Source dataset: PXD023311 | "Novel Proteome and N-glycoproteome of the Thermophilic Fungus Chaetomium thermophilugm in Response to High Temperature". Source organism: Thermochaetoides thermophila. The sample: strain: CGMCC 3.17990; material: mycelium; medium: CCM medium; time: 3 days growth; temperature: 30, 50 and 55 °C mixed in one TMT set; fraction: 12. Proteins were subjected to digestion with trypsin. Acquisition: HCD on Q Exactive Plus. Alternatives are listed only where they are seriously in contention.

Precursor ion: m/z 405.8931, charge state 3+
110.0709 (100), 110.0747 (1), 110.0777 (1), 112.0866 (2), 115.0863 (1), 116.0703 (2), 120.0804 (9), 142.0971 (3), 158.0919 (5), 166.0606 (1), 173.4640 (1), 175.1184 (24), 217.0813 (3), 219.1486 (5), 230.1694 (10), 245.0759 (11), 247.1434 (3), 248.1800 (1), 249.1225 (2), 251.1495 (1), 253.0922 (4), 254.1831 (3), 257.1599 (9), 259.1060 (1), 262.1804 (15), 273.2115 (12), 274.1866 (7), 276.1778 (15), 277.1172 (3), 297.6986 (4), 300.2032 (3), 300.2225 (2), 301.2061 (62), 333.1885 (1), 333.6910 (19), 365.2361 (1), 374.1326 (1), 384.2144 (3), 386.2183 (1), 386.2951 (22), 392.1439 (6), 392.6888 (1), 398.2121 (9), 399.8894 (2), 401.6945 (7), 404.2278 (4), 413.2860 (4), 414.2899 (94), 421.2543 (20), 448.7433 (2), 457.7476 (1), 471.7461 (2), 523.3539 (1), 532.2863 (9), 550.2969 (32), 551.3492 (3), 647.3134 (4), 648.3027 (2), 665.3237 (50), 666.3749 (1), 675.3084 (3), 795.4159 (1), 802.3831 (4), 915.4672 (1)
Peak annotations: 110.0709 = imm. H; 112.0866 = imm. R-NH3; 120.0804 = imm. F; 158.0919 = y1-NH3; 175.1184 = y1; 217.0813 = internal-DE-CO; 219.1486 = internal-FV-CO; 230.1694 = cleaved tag; 245.0759 = internal-DE; 247.1434 = internal-FV; 249.1225 = internal-EF-CO; 251.1495 = internal-LH; 253.0922 = internal-HD; 257.1599 = y2-NH3; 259.1060 = internal-EF-H2O; 273.2115 = a1; 274.1866 = y2; 276.1778 = b3++; 277.1172 = internal-EF; 301.2061 = b1; 333.6910 = b4++; 374.1326 = internal-DEF-H2O; 386.2951 = a2; 392.1439 = internal-DEF; 392.6888 = y6-H2O++; 398.2121 = b5++; 399.8894 = prec-H2O+++; 401.6945 = y6++; 404.2278 = y3-NH3; 414.2899 = b2; 421.2543 = y3; 471.7461 = b6++; 523.3539 = a3; 532.2863 = y4-H2O; 550.2969 = y4; 551.3492 = b3; 647.3134 = y5-H2O; 648.3027 = y5-NH3; 665.3237 = y5; 666.3749 = b4; 795.4159 = b5; 802.3831 = y6; 915.4672 = y7
Leading candidate: (+229.16)-ALHDEFVR
Match confidence: very strong, 99%
Formula: C52[13C]4H87N14[15N]O15 | Monoisotopic mass: 1214.6611 Da | Backbone bonds with an ion: 7 of 7 | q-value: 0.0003 | Organism: Chaetomium thermophilum | Neutral mass: 1214.657 Da | Stretches of unproven order: none